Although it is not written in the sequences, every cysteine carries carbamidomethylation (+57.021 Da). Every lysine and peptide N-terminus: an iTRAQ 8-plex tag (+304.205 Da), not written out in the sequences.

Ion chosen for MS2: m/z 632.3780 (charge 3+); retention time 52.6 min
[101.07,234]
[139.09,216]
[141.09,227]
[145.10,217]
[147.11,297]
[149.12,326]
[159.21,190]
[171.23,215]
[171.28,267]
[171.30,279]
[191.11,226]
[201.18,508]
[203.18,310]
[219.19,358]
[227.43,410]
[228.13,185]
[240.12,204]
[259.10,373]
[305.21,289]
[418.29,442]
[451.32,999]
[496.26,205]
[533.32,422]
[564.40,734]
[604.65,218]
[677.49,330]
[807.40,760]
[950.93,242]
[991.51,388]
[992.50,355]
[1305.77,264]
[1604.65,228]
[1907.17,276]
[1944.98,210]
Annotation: {"451.32": "y1 +K", "564.40": "y2 +L", "677.49": "y3 +L", "418.29": "b1 +L", "533.32": "b2 +D", "807.40": "b4 +CN", "991.51": "b6 +LA", "101.07": "imm Q", "305.21": "whole tag"}
Peptide: LDCNLAVQLLK
Probability correct: 99%
Modified residues: only the fixed ones; Chemical formula: C70[13C]14H147N21[15N]2O23S; Monoisotopic mass: 1894.1171 Da; Error: -2.6 ppm; Matched intensity: 40%; Cleavages seen: 7 of 10; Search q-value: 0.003; Protein match: Tight junction associated protein 1 (TJAP1, A0A452FJQ9); Position in protein: 170-180; Species: Capra hircus

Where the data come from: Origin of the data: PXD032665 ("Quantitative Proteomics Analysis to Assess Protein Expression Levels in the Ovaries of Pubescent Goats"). organism=Capra hircus. Sample details: strain: Anhui white goat; material: ovary; itraq mix: prepubertal and pubertal ovaries. Digestion protease: trypsin. The experiment used Q Exactive HF as its mass spectrometer.